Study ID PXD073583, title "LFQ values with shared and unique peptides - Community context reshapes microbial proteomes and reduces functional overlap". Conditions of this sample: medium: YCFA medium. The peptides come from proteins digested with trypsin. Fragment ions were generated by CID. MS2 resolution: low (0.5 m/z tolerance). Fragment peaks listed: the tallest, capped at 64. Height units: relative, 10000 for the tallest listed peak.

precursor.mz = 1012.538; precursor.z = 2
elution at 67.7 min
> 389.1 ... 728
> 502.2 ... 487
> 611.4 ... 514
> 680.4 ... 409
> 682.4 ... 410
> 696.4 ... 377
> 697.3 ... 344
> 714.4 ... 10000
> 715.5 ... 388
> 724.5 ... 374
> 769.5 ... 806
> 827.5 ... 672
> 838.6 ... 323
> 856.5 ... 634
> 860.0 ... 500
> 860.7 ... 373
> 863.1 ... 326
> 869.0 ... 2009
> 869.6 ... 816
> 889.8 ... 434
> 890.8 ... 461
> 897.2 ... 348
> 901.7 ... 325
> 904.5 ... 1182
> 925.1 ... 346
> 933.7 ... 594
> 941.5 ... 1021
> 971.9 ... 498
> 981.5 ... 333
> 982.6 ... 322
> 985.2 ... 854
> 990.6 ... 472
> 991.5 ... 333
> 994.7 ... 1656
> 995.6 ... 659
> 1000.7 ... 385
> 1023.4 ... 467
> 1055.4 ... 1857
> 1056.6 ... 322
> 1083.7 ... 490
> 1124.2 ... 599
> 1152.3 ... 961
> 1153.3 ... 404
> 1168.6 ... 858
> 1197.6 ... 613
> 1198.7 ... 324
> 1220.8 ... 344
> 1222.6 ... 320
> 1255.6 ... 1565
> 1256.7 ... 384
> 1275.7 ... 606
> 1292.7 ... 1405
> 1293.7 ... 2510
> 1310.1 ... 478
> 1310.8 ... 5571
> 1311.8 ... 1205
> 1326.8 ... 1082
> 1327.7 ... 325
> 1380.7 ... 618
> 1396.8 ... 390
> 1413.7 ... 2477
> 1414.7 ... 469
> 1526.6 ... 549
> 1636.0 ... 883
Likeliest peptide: SEAPLLSASLNNIPDINQK, 0.99
Modifications: none; Formula: C87H146N24O31; Calculated mass: 2023.0586 Da; Explained intensity: 72%; Bond coverage: 12 of 18; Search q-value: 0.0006; Protein match: NADPH-dependent FMN reductase (SAMN02745229_02184, A0A1M5ZDZ4); Protein positions: 169-187; Taxon: Butyrivibrio fibrisolvens
Identified fragments: 389.1 (y3), 502.2 (y4), 611.4 (b6), 680.4 (b7-H2O), 696.4 (y6-H2O), 714.4 (y6), 715.5 (y6 isotope), 769.5 (b8), 827.5 (y7), 838.6 (b9-H2O), 856.5 (b9), 869.0 (y16++), 904.5 (y17++), 941.5 (y8), 1055.4 (y9), 1056.6 (y9 isotope), 1083.7 (b11), 1168.6 (y10), 1197.6 (b12), 1198.7 (b12 isotope), 1255.6 (y11), 1256.7 (y11 isotope), 1292.7 (b13-H2O), 1293.7 (b13-NH3), 1310.8 (b13), 1311.8 (b13 isotope), 1326.8 (y12), 1327.7 (y12 isotope), 1396.8 (y13-NH3), 1413.7 (y13), 1414.7 (y13 isotope), 1636.0 (b16)